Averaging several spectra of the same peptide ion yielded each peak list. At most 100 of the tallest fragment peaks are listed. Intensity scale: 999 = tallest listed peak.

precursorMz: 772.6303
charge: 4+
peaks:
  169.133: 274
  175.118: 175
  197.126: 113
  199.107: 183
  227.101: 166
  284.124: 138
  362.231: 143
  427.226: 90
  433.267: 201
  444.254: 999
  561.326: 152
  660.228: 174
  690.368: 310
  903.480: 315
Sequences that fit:
#1 (itraq8)-GAQQ(deam)VNLPVPEGC(cam)TDPVAENFDPTAR | 80%
#2 (itraq8)-GAQQVN(deam)LPVPEGC(cam)TDPVAENFDPTAR | 5%
#3 other | 15%
Too few site-determining ions to place the modification firmly.
Source protein: Ribulose bisphosphate carboxylase/oxygenase activase, chloroplastic (RCA, P10896)
Protein positions: 439-464
Species: Arabidopsis thaliana
Annotated peaks (first sequence):
175.118  y1
444.254  y4
362.231  b1
433.267  b2
561.326  b3
690.368  b4
903.480  b6
427.226  y4-NH3
169.133  int. PV-CO
197.126  int. PV
199.107  int. PT
227.101  int. PE
284.124  int. PEG
660.228  int. PEGC(cam)TD

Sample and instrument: Taxonomy: Arabidopsis thaliana. Fragmentation type: HCD.